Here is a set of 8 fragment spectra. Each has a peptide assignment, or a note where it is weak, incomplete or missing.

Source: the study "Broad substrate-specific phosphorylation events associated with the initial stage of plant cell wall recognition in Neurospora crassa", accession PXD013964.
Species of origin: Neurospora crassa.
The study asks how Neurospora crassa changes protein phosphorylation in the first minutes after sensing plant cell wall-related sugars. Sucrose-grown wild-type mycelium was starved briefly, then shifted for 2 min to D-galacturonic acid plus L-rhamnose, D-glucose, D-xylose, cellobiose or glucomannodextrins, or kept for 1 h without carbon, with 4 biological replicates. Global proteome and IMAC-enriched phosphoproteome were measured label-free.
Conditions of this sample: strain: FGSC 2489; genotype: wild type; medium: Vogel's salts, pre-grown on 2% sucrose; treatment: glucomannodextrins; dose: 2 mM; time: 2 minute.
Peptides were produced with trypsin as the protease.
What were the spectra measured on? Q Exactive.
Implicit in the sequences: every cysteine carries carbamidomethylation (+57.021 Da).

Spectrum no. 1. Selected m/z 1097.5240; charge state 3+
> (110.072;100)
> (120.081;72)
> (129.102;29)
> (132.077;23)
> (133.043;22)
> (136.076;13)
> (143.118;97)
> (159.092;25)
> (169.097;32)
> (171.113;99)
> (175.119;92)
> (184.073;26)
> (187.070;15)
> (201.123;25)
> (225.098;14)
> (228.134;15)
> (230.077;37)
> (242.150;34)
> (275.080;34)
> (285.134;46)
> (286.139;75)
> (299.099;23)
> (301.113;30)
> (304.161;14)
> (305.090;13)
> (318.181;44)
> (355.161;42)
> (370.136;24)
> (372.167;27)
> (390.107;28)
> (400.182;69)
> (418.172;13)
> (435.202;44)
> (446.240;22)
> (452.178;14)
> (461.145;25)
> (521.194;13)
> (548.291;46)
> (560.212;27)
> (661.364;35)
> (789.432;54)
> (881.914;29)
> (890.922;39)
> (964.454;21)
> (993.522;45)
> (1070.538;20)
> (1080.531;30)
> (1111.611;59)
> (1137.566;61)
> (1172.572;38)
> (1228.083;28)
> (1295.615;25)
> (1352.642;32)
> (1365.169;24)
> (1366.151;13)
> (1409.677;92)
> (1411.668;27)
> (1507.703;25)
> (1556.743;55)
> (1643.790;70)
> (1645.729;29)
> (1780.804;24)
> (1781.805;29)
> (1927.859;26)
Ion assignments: imm H at 110.072, imm F at 120.081, imm C(cam) at 133.043, a2 at 143.118, b2 at 171.113, y1 at 175.119, int AD at 187.070, int HS at 225.098, int DN at 230.077, int LQ at 242.150, int NC at 275.080, int FH at 285.134, b3 at 286.139, int ADN at 301.113, y2 at 304.161, int CSG at 305.090, int GFL at 318.181, int FHS at 372.167, int DNC at 390.107, b4 at 400.182, y3-NH3 at 418.172, y3 at 435.202, int LQGF at 446.240, int ADNC at 461.145, y4 at 548.291, b5 at 560.212, y5 at 661.364, y7 at 789.432, y18-H2O^2 at 881.914, y18^2 at 890.922, y19^2 at 964.454, y9 at 993.522, y21^2 at 1070.538, y10 at 1080.531, y11 at 1137.566, y23^2 at 1172.572, y24-NH3^2 at 1228.083, y14 at 1352.642, y27^2 at 1365.169, y15 at 1409.677, y16 at 1556.743, y17 at 1643.790
Call: VADNCSGLQGFLVFHSFGGGTGSGFGALLMER picked at isotope +2, very high
Modifications: only the fixed ones
Protein's organism: Neurospora crassa
Residues whose order the peaks leave open: V1-A2, S6-Q9, G10-F11, L12-V13, G19-T21, G24-F25, G26-A27

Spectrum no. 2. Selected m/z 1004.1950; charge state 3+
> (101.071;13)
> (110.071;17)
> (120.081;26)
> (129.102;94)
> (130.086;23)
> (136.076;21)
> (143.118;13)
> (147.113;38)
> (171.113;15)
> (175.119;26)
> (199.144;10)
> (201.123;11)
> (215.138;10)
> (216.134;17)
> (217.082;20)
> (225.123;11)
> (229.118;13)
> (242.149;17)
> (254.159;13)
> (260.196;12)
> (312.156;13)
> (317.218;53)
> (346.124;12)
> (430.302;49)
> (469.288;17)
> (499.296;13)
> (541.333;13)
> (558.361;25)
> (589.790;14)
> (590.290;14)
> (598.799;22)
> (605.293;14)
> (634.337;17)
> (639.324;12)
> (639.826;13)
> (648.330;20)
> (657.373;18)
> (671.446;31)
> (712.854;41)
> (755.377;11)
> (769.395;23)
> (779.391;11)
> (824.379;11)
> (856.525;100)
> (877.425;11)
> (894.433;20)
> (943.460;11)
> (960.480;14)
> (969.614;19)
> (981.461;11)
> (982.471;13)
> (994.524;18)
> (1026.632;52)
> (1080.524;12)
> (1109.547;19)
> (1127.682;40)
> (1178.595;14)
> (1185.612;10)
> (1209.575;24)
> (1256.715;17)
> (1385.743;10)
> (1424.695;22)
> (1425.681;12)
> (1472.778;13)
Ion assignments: imm Q at 101.071, y1-H2O at 129.102, y1-NH3 at 130.086, int GL-CO at 143.118, y1 at 147.113, int GL at 171.113, int LS at 201.123, b2 at 216.134, int SE at 217.082, int VE at 229.118, int QL at 242.149, int PR at 254.159, y2 at 260.196, y3 at 317.218, int SEE at 346.124, y4 at 430.302, b4 at 469.288, y5-NH3 at 541.333, y5 at 558.361, b11-H2O^2 at 589.790, b11-NH3^2 at 590.290, b11^2 at 598.799, b12-H2O^2 at 639.324, b12-NH3^2 at 639.826, b12^2 at 648.330, y6 at 671.446, b13^2 at 712.854, b14^2 at 769.395, y8 at 856.525, b16^2 at 877.425, y9 at 969.614, b9 at 994.524, y10 at 1026.632, b10 at 1109.547, y11 at 1127.682, b11-H2O at 1178.595, y12 at 1256.715, y13 at 1385.743, b13 at 1424.695, y14 at 1472.778
Call: SKPRPEGLEDSVELSEETGLGQLQLGLK picked at isotope +1, very high
Modifications: none
Protein's organism: Neurospora crassa
Residues whose order the peaks leave open: S1-K2, P3-R4, P5-E9, G21-Q22

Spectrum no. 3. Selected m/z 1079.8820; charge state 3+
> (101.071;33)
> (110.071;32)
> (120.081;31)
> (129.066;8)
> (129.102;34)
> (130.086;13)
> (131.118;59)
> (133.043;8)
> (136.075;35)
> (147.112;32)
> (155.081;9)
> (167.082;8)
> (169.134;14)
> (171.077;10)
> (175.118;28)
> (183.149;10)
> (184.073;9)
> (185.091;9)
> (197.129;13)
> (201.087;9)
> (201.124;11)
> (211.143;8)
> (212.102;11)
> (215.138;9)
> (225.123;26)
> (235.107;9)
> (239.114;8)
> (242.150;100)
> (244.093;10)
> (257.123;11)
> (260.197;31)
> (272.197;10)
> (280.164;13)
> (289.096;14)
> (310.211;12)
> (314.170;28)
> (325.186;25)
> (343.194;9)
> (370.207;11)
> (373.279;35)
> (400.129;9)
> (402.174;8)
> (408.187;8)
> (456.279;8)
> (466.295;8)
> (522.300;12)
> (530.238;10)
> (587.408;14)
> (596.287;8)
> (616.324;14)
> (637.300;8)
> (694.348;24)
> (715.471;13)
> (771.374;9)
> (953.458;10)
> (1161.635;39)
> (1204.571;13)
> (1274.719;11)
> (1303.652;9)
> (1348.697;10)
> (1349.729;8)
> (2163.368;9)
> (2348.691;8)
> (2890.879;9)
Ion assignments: imm Q at 101.071, imm H at 110.071, y1-H2O at 129.102, y1-NH3 at 130.086, imm C(cam) at 133.043, imm Y at 136.075, y1 at 147.112, b2-NH3 at 225.123, b2 at 242.150, y2 at 260.197, int IQT-H2O at 325.186, int IQT at 343.194, b3 at 370.207, y3 at 373.279, int IQTI at 456.279, b4 at 530.238, y5 at 587.408, y6 at 715.471, y10 at 1161.635, y11 at 1274.719
Call: LQQCVGDLATHVYYADQISDMIQTILLK picked at isotope +1, high
Modifications: only the fixed ones
Protein's organism: Neurospora crassa
Residues whose order the peaks leave open: L1-Q2, V5-Q17, S19-I22, T24-I25

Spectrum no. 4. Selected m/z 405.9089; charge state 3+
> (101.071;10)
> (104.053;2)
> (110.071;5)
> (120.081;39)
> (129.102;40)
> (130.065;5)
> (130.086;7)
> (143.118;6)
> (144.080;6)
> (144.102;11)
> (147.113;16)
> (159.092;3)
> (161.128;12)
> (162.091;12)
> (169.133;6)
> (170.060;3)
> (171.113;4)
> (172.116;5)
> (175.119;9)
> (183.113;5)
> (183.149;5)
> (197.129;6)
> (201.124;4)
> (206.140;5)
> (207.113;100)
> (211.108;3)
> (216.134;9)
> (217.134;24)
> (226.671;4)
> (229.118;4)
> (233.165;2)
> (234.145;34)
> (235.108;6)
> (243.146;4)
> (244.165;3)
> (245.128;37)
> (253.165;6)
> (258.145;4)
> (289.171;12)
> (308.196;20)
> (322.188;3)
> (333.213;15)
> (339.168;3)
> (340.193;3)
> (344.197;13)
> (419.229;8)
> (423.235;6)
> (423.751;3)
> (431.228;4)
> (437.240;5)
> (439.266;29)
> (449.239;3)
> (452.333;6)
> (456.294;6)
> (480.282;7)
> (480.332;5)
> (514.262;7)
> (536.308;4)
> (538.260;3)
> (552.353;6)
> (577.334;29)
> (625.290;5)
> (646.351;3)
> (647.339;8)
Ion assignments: imm Q at 101.071, imm F at 120.081, y1-H2O at 129.102, y1-NH3 at 130.086, y1 at 147.113, b4-NH3^2 at 162.091, b3 at 243.146, b4-H2O at 322.188, b4 at 340.193, y3-H2O at 419.229, y3 at 437.240, b5 at 439.266, y4 at 536.308, b6 at 552.353, y5-H2O at 646.351, y5-NH3 at 647.339
Call: GGKPVIQVE[+14.0157]FK, very low; or GGKPVIQVEFK[+14.0157], very low

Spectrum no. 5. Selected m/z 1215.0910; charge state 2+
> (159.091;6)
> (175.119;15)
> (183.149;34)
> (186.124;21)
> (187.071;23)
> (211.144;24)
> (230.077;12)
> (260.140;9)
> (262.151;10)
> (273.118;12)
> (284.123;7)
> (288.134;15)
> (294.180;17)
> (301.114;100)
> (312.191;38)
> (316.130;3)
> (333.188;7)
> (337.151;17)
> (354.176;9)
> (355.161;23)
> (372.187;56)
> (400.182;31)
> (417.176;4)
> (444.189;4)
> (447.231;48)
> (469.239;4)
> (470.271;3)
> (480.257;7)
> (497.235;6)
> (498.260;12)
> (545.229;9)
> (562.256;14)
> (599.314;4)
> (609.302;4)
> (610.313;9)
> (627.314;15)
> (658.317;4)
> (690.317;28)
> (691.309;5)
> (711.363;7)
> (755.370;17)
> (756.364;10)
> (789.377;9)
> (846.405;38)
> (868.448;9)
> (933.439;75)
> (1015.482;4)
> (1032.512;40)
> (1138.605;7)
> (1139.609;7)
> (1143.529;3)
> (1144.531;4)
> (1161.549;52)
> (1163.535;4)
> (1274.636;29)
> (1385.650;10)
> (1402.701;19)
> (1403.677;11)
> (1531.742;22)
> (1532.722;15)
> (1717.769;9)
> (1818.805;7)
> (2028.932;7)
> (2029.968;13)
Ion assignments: imm W at 159.091, y1 at 175.119, int PI-CO at 183.149, b2 at 187.071, int PI at 211.144, int DN at 230.077, int TW-CO at 260.140, y2 at 262.151, a3 at 273.118, int TW at 288.134, int PIT-H2O at 294.180, b3 at 301.114, int PIT at 312.191, int WE at 316.130, y3 at 333.188, a4 at 372.187, b4 at 400.182, int TWE at 417.176, int WEQ at 444.189, y4 at 447.231, a5 at 469.239, b5 at 497.235, y5-NH3 at 545.229, y5 at 562.256, b6 at 610.313, int PITWE at 627.314, y6 at 690.317, b7 at 711.363, int PITWEQ at 755.370, y7 at 789.377, y8 at 846.405, y9 at 933.439, y10-NH3 at 1015.482, y10 at 1032.512, y11-H2O at 1143.529, y11-NH3 at 1144.531, y11 at 1161.549, y12 at 1274.636, y13 at 1402.701, y14 at 1531.742
Call: ADNVPITWEQIEVSGVQDNASR picked at isotope +1, high; or ADNVPITWEQ[+0.9840]IEVSGVQDNASR, very low
Modifications: none
Protein's organism: Neurospora crassa
Residues whose order the peaks leave open: A1-D2

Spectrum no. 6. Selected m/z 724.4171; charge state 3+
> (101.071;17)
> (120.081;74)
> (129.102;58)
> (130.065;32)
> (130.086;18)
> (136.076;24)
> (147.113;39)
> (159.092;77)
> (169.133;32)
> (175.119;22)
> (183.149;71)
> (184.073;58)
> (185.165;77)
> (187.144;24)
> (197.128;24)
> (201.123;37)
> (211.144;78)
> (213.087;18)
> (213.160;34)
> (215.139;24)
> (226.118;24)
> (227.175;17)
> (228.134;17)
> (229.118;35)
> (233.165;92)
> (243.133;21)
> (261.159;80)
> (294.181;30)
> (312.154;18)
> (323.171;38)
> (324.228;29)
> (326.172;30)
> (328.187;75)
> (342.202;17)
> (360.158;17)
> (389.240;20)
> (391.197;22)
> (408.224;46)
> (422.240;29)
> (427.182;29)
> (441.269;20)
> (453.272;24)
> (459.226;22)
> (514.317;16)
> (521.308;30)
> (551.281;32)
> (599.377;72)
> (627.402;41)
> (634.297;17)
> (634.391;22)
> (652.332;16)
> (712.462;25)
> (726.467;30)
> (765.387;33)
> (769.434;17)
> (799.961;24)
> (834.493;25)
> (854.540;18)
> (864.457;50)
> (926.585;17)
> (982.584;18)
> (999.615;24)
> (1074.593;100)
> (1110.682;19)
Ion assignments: imm Q at 101.071, imm F at 120.081, y1-H2O at 129.102, y1-NH3 at 130.086, y1 at 147.113, a2 at 185.165, b2 at 213.160, y4^2 at 261.159, y2 at 294.181, int PPQ at 323.171, b3 at 328.187, int IDL at 342.202, int DLM at 360.158, y3-NH3 at 391.197, y3 at 408.224, int PPQV at 422.240, b4 at 441.269, y4 at 521.308, int PPQVE at 551.281, y5 at 634.391, int PPQVET at 652.332, y14^2 at 799.961
Call: VIDLMPPQVETLSLLINFK picked at isotope +1, very high
Modifications: none
Protein's organism: Neurospora crassa
Residues whose order the peaks leave open: V1-I2, P6-L14

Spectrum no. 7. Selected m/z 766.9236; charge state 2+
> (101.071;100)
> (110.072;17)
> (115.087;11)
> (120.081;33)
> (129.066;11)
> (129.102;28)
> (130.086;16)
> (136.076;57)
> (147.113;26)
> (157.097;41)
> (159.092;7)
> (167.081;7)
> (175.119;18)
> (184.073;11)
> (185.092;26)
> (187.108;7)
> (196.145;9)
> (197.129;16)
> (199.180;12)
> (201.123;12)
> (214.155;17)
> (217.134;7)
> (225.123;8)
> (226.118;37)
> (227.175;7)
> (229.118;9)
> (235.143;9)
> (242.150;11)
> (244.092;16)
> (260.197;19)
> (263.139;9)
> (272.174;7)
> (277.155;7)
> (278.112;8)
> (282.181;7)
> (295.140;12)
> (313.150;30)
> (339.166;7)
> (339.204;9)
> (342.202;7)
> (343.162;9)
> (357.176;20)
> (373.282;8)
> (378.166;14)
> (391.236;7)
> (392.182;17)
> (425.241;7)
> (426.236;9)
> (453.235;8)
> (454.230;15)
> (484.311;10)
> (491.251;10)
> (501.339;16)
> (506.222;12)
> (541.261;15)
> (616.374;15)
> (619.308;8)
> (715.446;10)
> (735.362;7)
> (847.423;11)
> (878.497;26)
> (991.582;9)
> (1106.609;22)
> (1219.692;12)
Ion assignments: imm Q at 101.071, y1-H2O at 129.102, y1-NH3 at 130.086, imm Y at 136.076, y1 at 147.113, a2 at 157.097, b2-H2O at 167.081, b2 at 185.092, y2 at 260.197, b3-H2O at 295.140, b3 at 313.150, int PQI at 339.204, int IDI at 342.202, int VDQ at 343.162, int QID at 357.176, y3 at 373.282, int YVD at 378.166, int DIY at 392.182, b4 at 426.236, int PQID at 454.230, y4-NH3 at 484.311, int DIYV at 491.251, y4 at 501.339, int YVDQ at 506.222, b5 at 541.261, y7 at 878.497, y8 at 991.582, y9 at 1106.609, y10 at 1219.692
Call: SPQIDIYVDQLLK picked at isotope +1, very high
Modifications: none
Protein's organism: Neurospora crassa
Residues whose order the peaks leave open: S1-P2, Y7-D9

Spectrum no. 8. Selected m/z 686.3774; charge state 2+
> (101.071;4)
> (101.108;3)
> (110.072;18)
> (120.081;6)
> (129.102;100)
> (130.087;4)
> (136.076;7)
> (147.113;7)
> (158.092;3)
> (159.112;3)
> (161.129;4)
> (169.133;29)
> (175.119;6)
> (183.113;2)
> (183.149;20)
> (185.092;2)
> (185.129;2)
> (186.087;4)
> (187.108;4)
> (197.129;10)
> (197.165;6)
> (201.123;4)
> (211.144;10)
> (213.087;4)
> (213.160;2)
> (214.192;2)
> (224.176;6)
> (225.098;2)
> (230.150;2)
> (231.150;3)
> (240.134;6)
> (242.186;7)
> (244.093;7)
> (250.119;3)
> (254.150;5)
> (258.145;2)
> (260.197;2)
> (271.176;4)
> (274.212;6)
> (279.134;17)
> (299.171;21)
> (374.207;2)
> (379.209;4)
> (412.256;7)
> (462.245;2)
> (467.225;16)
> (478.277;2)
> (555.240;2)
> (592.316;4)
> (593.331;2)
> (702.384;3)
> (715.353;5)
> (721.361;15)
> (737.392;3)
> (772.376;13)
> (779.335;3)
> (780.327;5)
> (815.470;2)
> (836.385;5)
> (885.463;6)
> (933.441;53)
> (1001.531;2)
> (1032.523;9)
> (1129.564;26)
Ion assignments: a1 at 101.108, imm F at 120.081, y1-NH3 at 158.092, y1 at 175.119, a2 at 214.192, b2-H2O at 224.176, b2 at 242.186, y3 at 379.209, y8^2 at 467.225, y4 at 478.277, int PDENV at 555.240, y5 at 592.316, y6 at 721.361, y7 at 836.385, y8 at 933.441, y10 at 1129.564
Call: KLPVPDENVFGR picked at isotope +1, very high
Modifications: none
Protein's organism: Neurospora crassa
Residues whose order the peaks leave open: K1-L2, P3-V4, F10-G11